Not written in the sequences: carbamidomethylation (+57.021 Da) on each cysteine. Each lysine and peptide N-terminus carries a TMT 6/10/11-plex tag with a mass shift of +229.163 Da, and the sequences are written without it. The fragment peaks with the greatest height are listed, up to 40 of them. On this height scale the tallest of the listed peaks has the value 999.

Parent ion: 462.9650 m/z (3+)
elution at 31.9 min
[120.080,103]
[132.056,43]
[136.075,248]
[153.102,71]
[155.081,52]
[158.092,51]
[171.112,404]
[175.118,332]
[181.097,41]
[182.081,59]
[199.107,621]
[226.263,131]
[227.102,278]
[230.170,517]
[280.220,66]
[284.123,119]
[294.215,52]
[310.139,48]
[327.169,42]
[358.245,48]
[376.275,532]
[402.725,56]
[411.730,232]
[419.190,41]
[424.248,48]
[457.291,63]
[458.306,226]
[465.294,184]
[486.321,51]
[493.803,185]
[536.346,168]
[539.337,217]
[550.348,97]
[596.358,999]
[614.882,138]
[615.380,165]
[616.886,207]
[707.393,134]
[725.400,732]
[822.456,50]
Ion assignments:
m/z 158.092: y(1)-NH3
m/z 175.118: y(1)
m/z 230.170: whole tag
m/z 294.215: b(1)++
m/z 358.245: b(2)++
m/z 457.291: precursor-NH3+++
m/z 458.306: y(4)
m/z 465.294: b(4)++
m/z 493.803: b(5)++
m/z 550.348: b(6)++
Possible sequences:
1. KQVDGLIR (confidence 99%)
Mods: only the fixed ones
Molecular formula: C56[13C]8H113N15[15N]2O16
Theoretical neutral mass: 1385.8760 Da
Precursor mass error: -2.1 ppm
Matched intensity: 22%
Cleavages seen: 6 of 7
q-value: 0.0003
Precursor neutral mass: 1385.873 Da
Order taken from the database: V3-D4

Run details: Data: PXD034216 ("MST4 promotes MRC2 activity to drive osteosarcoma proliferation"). Sample species: Homo sapiens. The sample: strain: SaOS-2; material: osteosarcoma cells; tmt mix: MST4 overexpression and empty vector control, three replicates each. Proteins were subjected to digestion with trypsin. Which instrument and fragmentation? Orbitrap Fusion and HCD.